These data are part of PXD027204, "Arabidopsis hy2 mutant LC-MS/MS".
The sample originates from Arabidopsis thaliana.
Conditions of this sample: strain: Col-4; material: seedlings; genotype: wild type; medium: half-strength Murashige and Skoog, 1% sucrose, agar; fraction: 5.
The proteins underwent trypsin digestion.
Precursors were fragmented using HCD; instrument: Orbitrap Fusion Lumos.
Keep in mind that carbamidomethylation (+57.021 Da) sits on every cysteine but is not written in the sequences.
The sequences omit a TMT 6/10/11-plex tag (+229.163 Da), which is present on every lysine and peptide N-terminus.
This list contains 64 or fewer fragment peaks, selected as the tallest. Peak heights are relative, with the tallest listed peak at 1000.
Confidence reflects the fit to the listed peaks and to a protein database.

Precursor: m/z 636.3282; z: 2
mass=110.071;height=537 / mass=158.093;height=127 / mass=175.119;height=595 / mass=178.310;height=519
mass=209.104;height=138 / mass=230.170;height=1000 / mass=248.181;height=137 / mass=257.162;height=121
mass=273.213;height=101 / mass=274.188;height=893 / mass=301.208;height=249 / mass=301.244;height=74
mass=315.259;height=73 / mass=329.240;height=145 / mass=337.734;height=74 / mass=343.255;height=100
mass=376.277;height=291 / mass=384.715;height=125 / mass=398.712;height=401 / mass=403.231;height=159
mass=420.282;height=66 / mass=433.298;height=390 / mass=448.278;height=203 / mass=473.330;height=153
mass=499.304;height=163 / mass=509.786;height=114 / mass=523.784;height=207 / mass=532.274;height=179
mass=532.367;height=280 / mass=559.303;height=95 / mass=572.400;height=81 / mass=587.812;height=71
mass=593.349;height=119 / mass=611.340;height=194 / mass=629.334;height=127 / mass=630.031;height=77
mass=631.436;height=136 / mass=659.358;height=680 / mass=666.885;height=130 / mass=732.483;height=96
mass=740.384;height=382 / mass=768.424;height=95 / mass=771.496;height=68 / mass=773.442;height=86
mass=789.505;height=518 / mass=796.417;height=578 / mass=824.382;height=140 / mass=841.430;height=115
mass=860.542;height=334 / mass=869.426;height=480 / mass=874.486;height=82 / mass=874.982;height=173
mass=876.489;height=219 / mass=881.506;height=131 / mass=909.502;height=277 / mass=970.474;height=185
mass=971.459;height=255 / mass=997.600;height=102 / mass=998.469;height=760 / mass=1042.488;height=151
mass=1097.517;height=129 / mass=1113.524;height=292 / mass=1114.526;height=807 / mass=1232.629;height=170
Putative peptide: AFYEEEVR
How sure: confident
Other possibilities: -
Intensity explained: 37%; Precursor neutral mass: 1270.642 Da
Explained peaks:
- 158.09: y1-NH3
- 175.12: y1
- 230.17: tag ion
- 257.16: y2-NH3
- 273.21: a1
- 274.19: y2
- 301.21: b1
- 403.23: y3
- 420.28: a2
- 448.28: b2
- 532.27: y4
- 611.34: b3
- 740.38: b4
- 824.38: y6
- 841.43: a5
- 869.43: b5
- 970.47: a6
- 998.47: b6
Likely interfering peptide: LSGGDHIHAGTVVGK (3+, m/z 636.04): y1 376.28, y2 433.30, y3 532.37, y4 631.44, b5 659.36, y5 732.48, y6 789.51, b6 796.42, y7 860.54, b7 909.50, y8 997.60